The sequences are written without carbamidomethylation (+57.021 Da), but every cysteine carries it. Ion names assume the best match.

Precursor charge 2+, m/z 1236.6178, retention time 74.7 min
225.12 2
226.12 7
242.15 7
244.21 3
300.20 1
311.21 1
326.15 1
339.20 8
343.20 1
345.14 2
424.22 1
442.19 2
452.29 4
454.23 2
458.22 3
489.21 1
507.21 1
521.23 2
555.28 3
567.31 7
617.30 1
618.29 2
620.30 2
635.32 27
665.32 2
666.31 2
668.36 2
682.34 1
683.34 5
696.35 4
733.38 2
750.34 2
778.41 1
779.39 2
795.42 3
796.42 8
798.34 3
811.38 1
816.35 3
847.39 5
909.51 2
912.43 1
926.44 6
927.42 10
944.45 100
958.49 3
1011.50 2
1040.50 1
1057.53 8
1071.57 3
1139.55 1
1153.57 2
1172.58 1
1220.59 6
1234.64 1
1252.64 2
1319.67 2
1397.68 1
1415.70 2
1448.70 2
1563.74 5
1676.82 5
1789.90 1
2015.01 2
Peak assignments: 424.22 y_3 +NYK | 635.32 y_5 +PN | 750.34 y_6 +D | 847.39 y_7 +P | 944.45 y_8 +P | 1057.53 y_9 +L | 1220.59 y_10 +Y | 1319.67 y_11 +V | 1448.70 y_12 +E | 1563.74 y_13 +D | 1676.82 y_14 +L | 1789.90 y_15 +I | 2015.01 y_17 +PQ | 242.15 b_2 +IQ | 343.20 b_3 +T | 458.22 b_4 +D | 555.28 b_5 +P | 683.34 b_6 +Q | 796.42 b_7 +I | 909.51 b_8 +L | 1153.57 b_10 +DE | 1252.64 b_11 +V | 1415.70 b_12 +Y | 521.23 y_4-NH3 | 618.29 y_5-NH3 | 926.44 y_8-H2O | 927.42 y_8-NH3 | 1040.50 y_9-NH3 | 225.12 b_2-NH3 | 665.32 b_6-H2O | 666.31 b_6-NH3 | 778.41 b_7-H2O | 779.39 b_7-NH3 | 1234.64 b_11-H2O | 1397.68 b_12-H2O | 226.12 internal PQ | 326.15 internal PNN | 339.20 internal PQI | 345.14 internal QTD | 442.19 internal QTDP | 452.29 internal PQIL | 454.23 internal DPQI | 489.21 internal PNNY | 567.31 internal PQILD | 696.35 internal PQILDE
Matches: {"IQTDPQILDEVYLPPDPNNYK": "99%"}
Modified residues: none | Formula: C112H170N26O37 | Precursor mass error: -0.4 ppm | Bonds covered: 16 of 20 | Protein match: HEAT repeat domain containing protein (EHI_069480, C4LWN6) | Protein positions: 184-204 | Organism: Entamoeba histolytica | Neutral mass: 2471.221 Da | Residues whose order the peaks leave open: I1-Q2, P17-N18, N19-K21

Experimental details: The sample was sourced from Entamoeba histolytica HM-1:IMSS. Conditions of this sample: strain: HM-1:IMSS; material: trophozoites; genotype: empty vector (pEhEx-HA mock); treatment: DSP crosslinking; medium: BIS medium; extract: anti-HA co-immunoprecipitation eluate. Peptides were generated by digestion with trypsin. MS instrument: Orbitrap Fusion Lumos.